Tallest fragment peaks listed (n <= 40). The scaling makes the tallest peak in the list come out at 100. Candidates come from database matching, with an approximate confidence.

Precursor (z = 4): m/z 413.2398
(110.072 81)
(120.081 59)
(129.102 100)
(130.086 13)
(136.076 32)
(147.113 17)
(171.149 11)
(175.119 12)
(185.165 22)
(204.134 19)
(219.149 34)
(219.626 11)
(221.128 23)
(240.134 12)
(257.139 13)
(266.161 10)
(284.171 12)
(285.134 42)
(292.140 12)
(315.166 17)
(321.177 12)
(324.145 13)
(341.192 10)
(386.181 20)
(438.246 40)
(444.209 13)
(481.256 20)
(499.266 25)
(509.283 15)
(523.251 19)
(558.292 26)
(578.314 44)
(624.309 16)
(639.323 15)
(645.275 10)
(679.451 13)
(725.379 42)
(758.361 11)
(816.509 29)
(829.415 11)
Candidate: VLKPAAVHYIPQEGK - 90%
PTMs: none; Elemental formula: C77H124N20O20; Error: +0.0 ppm; Matched intensity: 43%; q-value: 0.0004; Source protein: 39S ribosomal protein L28, mitochondrial (LOC118263642, A0A2H1W174); Organism: Spodoptera frugiperda; Measured neutral mass: 1648.930 Da
Marked peaks:
- 147.113: y1
- 204.134: y2
- 558.292: y5
- 679.451: b7
- 816.509: b8
- 129.102: y1-H2O
- 130.086: y1-NH3
- 315.166: y3-H2O
- 444.209: y4-NH3
- 185.165: a2
- 240.134: int(PAA)
- 639.323: int(PAAVHY)
- 110.072: immonium H
- 136.076: immonium Y

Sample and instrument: Species in the dataset: Spodoptera frugiperda and Trichoplusia ni. Digestion of the proteins employed trypsin. Fragments with a clear isotope pattern were recalculated as singly charged ions.